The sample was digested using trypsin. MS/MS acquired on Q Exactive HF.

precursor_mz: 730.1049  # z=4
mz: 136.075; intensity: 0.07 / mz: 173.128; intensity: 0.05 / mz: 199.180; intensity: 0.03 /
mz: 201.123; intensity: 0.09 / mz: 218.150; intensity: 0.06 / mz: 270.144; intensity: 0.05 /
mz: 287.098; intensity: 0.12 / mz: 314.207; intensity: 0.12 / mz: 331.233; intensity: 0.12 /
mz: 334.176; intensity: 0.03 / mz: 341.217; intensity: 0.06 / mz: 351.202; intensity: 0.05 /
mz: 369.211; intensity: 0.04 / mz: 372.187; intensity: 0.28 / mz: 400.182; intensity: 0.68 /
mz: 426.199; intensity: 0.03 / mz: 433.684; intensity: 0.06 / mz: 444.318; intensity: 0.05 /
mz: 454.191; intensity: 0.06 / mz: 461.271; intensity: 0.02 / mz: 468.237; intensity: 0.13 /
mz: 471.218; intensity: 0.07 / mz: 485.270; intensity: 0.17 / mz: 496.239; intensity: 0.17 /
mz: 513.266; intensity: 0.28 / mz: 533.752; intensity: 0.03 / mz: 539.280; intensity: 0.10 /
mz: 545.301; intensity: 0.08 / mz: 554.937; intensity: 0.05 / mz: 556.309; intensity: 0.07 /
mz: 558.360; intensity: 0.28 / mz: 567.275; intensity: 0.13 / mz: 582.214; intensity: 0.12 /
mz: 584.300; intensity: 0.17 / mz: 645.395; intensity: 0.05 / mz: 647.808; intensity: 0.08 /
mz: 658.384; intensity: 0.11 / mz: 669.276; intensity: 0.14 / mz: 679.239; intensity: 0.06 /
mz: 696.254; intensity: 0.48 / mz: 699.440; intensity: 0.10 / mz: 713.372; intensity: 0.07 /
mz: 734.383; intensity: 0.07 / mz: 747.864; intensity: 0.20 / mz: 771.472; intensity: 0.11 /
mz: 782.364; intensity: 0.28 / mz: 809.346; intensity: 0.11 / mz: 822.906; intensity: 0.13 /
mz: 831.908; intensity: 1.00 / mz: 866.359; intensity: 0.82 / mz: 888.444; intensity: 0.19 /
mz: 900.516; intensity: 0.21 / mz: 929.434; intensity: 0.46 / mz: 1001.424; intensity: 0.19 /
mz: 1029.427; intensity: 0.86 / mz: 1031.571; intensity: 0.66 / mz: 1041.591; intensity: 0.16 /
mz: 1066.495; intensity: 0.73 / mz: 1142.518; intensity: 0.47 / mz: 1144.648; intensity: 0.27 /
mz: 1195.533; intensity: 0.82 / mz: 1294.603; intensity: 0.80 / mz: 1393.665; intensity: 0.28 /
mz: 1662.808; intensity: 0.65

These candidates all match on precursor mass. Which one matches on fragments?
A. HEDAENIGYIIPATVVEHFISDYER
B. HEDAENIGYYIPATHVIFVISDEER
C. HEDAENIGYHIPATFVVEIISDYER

Candidate A.

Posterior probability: 0.99
Fragment matches: 136.08 is imm. Y, 173.13 is internal TV-CO, 201.12 is internal TV, 270.14 is internal PAT, 334.18 is internal IGY, 369.21 is internal PATV, 433.68 is b(8)++, 533.75 is y(8)++, 554.94 is y(14)+++, 582.21 is b(5), 647.81 is y(10)++, 669.28 is y(5), 679.24 is b(6)-NH3, 696.25 is b(6), 747.86 is y(12)++, 782.36 is y(6), 809.35 is b(7), 822.91 is y(14)-H2O++, 831.91 is y(14)++, 866.36 is b(8), 888.44 is y(15)++, 929.43 is y(7), 1001.42 is a(9), 1029.43 is b(9), 1066.50 is y(8), 1142.52 is b(10), 1195.53 is y(9), 1294.60 is y(10), 1393.67 is y(11), 1662.81 is y(14)